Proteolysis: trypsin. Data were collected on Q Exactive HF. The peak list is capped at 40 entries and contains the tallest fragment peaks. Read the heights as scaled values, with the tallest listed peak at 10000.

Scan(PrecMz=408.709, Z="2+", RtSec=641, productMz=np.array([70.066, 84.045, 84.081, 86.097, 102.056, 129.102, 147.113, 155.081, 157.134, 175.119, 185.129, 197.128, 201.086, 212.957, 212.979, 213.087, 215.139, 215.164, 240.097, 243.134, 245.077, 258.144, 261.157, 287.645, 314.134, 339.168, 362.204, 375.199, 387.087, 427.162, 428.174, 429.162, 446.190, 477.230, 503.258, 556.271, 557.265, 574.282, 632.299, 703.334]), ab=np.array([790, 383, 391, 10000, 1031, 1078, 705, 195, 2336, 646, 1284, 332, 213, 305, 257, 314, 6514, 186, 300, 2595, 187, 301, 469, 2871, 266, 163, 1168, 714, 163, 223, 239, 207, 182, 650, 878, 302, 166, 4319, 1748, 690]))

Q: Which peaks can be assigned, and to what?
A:
70.066 → P immonium
84.045 → E-H2O immonium
84.081 → K-NH3 immonium
86.097 → L/I immonium
102.056 → E immonium
129.102 → y1-H2O
147.113 → y1
213.087 → PD internal
215.139 → a2
243.134 → b2
261.157 → y2
287.645 → y5 2+
314.134 → PDT internal
362.204 → y3
477.230 → y4
574.282 → y5
703.334 → y6

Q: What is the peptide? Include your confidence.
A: LEPDTNK (prob. 0.99)

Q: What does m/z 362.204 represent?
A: The ion y3 gives the peak at m/z 362.204; it corresponds to the last 3 residues (TNK), charge 1+.

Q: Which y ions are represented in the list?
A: y1, y2, y3, y4, y5 and y6.

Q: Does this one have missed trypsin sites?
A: The peptide contains none.